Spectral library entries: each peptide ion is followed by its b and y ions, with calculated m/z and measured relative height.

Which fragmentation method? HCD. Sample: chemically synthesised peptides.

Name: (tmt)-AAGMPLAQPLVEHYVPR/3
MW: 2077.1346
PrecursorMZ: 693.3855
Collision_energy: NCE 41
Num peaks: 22
175.119 80 y_1
272.172 130 y_2
301.207 70 b_1
336.185 30 y_5++
371.240 50 y_3
372.244 70 b_2
429.266 340 b_3
450.240 10 y_7++
534.303 90 y_4
555.309 10 y_9++
560.306 999 b_4
657.359 50 b_5
671.362 170 y_5
770.443 190 b_6
800.405 100 y_6
841.480 100 b_7
899.473 90 y_7
969.539 40 b_8
1012.557 50 y_8
1109.610 200 y_9
1237.669 10 y_10
1308.706 20 y_11

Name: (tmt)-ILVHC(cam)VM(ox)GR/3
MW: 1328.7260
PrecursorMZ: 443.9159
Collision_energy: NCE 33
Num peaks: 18
175.119 140 y_1
232.140 60 y_2
319.641 30 y_5++
343.254 190 b_1
346.736 330 b_4++
379.176 90 y_3
388.171 170 y_6++
426.752 220 b_5++
437.705 10 y_7++
456.338 679 b_2
476.286 40 b_6++
478.244 140 y_4
494.247 10 y_8++
549.804 20 b_7++
555.407 999 b_3
638.275 250 y_5
692.466 110 b_4
775.334 40 y_6

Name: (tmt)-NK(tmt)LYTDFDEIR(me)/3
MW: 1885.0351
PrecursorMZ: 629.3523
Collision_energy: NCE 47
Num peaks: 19
189.135 999 y_1
302.219 799 y_2
344.213 280 b_1
351.239 250 b_2++
407.781 190 b_3++
431.261 390 y_3
489.313 80 b_4++
539.837 30 b_5++
597.350 230 b_6++
670.884 10 b_7++
693.357 150 y_5
701.471 30 b_2
728.398 60 b_8++
808.384 30 y_6
814.555 10 b_3
909.431 30 y_7
1072.495 30 y_8
1185.579 10 y_9
1193.693 10 b_6

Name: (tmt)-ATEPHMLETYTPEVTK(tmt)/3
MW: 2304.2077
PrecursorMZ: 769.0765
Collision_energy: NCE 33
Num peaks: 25
301.207 20 b_1
376.276 280 y_1
383.208 999 b_5++
401.747 90 y_5++
402.255 20 b_2
448.729 579 b_6++
452.271 20 y_6++
477.323 340 y_2
505.271 290 b_7++
531.298 440 b_3
569.792 430 b_8++
576.392 210 y_3
620.316 160 b_9++
628.350 200 b_4
705.434 120 y_4
752.371 60 b_11++
765.409 220 b_5
802.487 919 y_5
896.450 70 b_6
903.535 220 y_6
1009.534 20 b_7
1066.598 130 y_7
1138.576 20 b_8
1167.646 70 y_8
1296.688 50 y_9

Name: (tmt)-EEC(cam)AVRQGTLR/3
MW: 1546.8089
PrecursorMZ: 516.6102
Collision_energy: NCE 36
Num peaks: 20
175.119 999 y_1
288.203 60 y_2
359.213 150 b_1
365.720 30 y_6++
389.251 50 y_3
415.254 50 y_7++
446.272 310 y_4
450.772 50 y_8++
487.750 210 b_6++
488.255 420 b_2
530.788 310 y_9++
551.779 30 b_7++
574.331 370 y_5
580.290 130 b_8++
595.309 380 y_10++
630.814 659 b_9++
648.286 350 b_3
687.356 440 b_10++
719.323 569 b_4
818.392 170 b_5

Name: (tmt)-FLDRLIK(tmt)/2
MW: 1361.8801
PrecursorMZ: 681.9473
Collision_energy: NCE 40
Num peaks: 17
376.276 999 y_1
377.239 480 b_1
379.776 949 y_4++
381.229 130 b_4++
437.290 70 y_5++
437.771 50 b_5++
489.360 410 y_2
490.323 410 b_2
493.832 70 y_6++
602.444 430 y_3
605.350 879 b_3
758.545 390 y_4
761.451 280 b_4
873.572 140 y_5
874.535 210 b_5
986.656 140 y_6
987.619 260 b_6

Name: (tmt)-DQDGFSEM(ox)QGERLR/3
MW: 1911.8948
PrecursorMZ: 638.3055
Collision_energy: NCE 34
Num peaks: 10
175.119 500 y_1
222.656 375 y_3++
345.197 250 b_1
453.235 125 y_7++
588.283 999 b_3
645.304 500 b_4
663.317 375 y_11++
792.373 250 b_5
879.405 250 b_6
1008.447 250 b_7

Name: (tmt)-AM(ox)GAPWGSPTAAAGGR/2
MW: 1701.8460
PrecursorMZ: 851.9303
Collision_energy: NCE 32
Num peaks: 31
175.119 140 y_1
232.140 30 y_2
289.162 80 y_3
301.207 440 b_1
360.199 90 y_4
394.206 10 y_9++
431.236 90 y_5
448.243 120 b_2
502.273 110 y_6
505.264 130 b_3
564.283 70 y_12++
576.301 569 b_4
603.321 20 y_7
628.313 20 y_14++
673.354 20 b_5
700.374 300 y_8
787.406 110 y_9
844.427 519 y_10
859.433 80 b_6
916.455 50 b_7
1003.487 150 b_8
1030.506 90 y_11
1127.559 999 y_12
1198.596 90 y_13
1201.587 20 b_10
1255.618 230 y_14
1272.624 20 b_11
1343.661 20 b_12
1402.653 50 y_15
1414.699 10 b_13
1528.742 20 b_15

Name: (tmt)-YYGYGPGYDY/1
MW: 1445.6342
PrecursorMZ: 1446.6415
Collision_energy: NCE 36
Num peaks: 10
182.081 20 y_1
297.108 50 y_2
393.234 939 b_1
556.297 579 b_2
613.318 999 b_3
614.246 90 y_5
776.382 460 b_4
833.403 380 b_5
987.477 90 b_7
1265.568 50 b_9

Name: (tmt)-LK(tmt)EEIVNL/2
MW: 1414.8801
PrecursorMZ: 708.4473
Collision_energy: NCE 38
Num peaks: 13
132.102 10 y_1
246.145 80 y_2
343.254 50 b_1
345.213 10 y_3
479.802 999 b_4++
536.344 649 b_5++
585.879 390 b_6++
642.900 250 b_7++
829.555 20 b_3
958.597 80 b_4
1071.681 50 b_5
1073.640 20 y_7
1170.750 20 b_6